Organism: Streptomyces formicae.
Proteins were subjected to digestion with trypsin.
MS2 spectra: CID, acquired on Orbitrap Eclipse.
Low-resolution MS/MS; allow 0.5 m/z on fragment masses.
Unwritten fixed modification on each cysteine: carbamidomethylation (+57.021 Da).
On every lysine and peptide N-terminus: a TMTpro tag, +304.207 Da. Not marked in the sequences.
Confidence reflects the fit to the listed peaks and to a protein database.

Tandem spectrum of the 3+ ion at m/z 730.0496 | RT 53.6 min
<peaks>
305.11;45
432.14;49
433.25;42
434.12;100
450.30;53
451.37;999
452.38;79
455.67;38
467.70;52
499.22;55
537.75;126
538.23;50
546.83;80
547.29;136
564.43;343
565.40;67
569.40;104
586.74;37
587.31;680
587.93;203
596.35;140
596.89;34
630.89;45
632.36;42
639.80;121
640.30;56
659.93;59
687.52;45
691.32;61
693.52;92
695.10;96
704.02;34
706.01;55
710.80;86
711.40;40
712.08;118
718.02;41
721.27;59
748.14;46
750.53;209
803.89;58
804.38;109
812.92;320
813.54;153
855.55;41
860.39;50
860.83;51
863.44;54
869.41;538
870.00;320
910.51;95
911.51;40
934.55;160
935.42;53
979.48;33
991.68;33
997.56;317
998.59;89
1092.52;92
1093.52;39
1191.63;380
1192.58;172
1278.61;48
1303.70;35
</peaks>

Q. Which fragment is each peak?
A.
451.37: y1
564.43: y2
693.52: y3
750.53: y4
910.51: y5
997.56: y6
632.36: b3
863.44: b5
934.55: b6
1092.52: b8
546.83: b8++
1191.63: b9
596.35: b9++
1278.61: b10
639.80: b10++
812.92: b13++
869.41: b14++
979.48: y6-H2O
537.75: b8-H2O++
587.31: b9-H2O++
630.89: b10-H2O++
710.80: b11-H2O++
803.89: b13-H2O++
860.39: b14-H2O++
452.38: y1 13C
565.40: y2 13C
911.51: y5 13C
935.42: b6 13C
998.59: y6 13C
1093.52: b8 13C
1192.58: b9 13C

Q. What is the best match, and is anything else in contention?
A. {"QAQCAAGTVSCGEIK": "99%"}

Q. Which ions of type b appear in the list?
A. b3, b5, b6, b8, b9, b10, b13 and b14.

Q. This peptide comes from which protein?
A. Chitin binding protein (KY5_0914, A0A291Q2U6), residues 41 to 55.

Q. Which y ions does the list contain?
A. y1, y2, y3, y4, y5 and y6.

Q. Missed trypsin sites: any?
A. Zero missed sites.